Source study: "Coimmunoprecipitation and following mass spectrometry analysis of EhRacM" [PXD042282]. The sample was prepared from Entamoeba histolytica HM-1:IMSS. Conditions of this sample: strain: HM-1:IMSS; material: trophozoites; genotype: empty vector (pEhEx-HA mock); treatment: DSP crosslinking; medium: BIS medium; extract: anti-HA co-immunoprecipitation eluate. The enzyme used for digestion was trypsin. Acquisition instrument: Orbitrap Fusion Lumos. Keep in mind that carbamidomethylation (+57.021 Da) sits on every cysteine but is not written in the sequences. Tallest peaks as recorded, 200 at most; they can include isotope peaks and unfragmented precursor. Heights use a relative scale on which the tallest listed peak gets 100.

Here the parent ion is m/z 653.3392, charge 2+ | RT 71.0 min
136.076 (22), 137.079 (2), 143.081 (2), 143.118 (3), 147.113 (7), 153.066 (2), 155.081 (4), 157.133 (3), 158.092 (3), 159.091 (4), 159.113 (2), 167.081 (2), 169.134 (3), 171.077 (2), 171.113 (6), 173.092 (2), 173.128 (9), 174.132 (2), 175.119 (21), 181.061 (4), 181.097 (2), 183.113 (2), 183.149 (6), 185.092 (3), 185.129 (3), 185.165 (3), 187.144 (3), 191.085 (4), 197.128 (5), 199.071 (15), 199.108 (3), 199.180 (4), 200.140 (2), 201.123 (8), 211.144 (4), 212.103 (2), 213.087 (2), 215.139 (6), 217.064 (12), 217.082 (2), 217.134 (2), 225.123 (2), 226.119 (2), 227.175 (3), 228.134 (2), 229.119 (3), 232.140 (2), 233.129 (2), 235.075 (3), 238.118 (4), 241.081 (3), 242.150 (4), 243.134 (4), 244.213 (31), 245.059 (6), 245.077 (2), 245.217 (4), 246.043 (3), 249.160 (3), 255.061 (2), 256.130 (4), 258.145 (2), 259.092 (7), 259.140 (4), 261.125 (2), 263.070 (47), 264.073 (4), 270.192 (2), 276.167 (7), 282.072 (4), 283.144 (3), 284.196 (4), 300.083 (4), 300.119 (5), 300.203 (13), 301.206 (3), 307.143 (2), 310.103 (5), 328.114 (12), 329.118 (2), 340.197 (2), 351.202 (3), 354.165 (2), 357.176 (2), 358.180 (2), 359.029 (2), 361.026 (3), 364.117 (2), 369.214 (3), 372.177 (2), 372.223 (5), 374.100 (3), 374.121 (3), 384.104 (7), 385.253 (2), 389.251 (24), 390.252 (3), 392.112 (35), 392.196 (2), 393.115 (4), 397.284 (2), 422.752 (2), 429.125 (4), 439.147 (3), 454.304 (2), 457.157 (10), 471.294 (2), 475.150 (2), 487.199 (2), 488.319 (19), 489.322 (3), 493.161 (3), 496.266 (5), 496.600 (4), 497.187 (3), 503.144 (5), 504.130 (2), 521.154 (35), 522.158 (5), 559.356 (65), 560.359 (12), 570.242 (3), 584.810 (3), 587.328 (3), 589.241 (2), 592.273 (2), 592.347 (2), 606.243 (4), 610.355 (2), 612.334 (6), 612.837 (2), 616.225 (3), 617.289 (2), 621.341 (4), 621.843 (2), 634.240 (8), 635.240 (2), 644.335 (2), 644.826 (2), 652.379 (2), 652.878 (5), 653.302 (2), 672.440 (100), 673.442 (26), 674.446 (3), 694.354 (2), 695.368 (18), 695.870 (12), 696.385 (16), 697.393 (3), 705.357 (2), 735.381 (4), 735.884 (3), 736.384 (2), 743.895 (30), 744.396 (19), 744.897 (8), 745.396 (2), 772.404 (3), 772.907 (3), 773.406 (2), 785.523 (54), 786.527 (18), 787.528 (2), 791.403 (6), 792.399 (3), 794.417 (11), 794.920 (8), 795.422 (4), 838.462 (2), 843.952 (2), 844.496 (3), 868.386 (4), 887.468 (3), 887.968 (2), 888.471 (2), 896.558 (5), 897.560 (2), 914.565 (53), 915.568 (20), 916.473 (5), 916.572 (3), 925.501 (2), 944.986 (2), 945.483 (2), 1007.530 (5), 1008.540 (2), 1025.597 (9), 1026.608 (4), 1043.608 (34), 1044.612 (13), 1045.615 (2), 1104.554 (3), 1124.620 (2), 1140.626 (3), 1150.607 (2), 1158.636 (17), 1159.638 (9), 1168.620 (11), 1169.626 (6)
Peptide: M(+15.99)DEEIIAVLTR
Reliability: near certain, 99%
Modifications: oxidation on M1; Theoretical neutral mass: 1304.6646 Da; Precursor error: -0.6 ppm; Source protein: Uncharacterized protein (EHI_010010, C4M0R5); Residues: 195-205; Species: Entamoeba histolytica; Precursor neutral mass: 1304.664 Da; Order not fixed by the main ion series: none
Interpreted peaks: 143.118 is internal AV-CO | 157.133 is internal IA-CO | 158.092 is y_1-NH3 | 171.113 is internal AV | 175.119 is y_1 | 185.129 is internal IA | 187.144 is internal LT-CO | 197.128 is internal LT-H2O | 199.071 is b_2-CH4SO | 199.180 is internal II-CO | 215.139 is internal LT | 217.082 is internal DE-CO | 225.123 is internal EI-H2O | 227.175 is internal II | 235.075 is a_2 | 241.081 is internal EE-H2O | 243.134 is internal EI | 245.059 is b_2-H2O | 245.077 is internal DE | 259.092 is internal EE | 259.140 is y_2-NH3 | 263.070 is b_2 | 264.073 is b_2 isotope | 276.167 is y_2 | 284.196 is internal IAV | 328.114 is b_3-CH4SO | 329.118 is b_3-CH4SO isotope | 354.165 is internal EEI-H2O | 364.117 is a_3 | 372.177 is internal EEI | 372.223 is y_3-NH3 | 374.100 is b_3-H2O | 374.121 is internal DEE | 389.251 is y_3 | 390.252 is y_3 isotope | 392.112 is b_3 | 393.115 is b_3 isotope | 457.157 is b_4-CH4SO | 471.294 is y_4-NH3 | 488.319 is y_4 | 489.322 is y_4 isotope | 493.161 is a_4 | 503.144 is b_4-H2O | 521.154 is b_4 | 522.158 is b_4 isotope | 559.356 is y_5 | 560.359 is y_5 isotope | 570.242 is b_5-CH4SO | 606.243 is a_5 | 616.225 is b_5-H2O | 621.341 is prec-CH4SO++ | 621.843 is prec-CH4SO++ isotope | 634.240 is b_5 | 635.240 is b_5 isotope | 644.335 is prec-H2O++ | 644.826 is prec-NH3++ | 672.440 is y_6 | 673.442 is y_6 isotope | 674.446 is y_6 2nd isotope | 785.523 is y_7 | 786.527 is y_7 isotope | 787.528 is y_7 2nd isotope | 896.558 is y_8-H2O | 897.560 is y_8-H2O isotope | 914.565 is y_8 | 915.568 is y_8 isotope | 916.572 is y_8 2nd isotope | 1025.597 is y_9-H2O | 1026.608 is y_9-H2O isotope | 1043.608 is y_9 | 1044.612 is y_9 isotope | 1045.615 is y_9 2nd isotope | 1140.626 is y_10-H2O | 1158.636 is y_10 | 1159.638 is y_10 isotope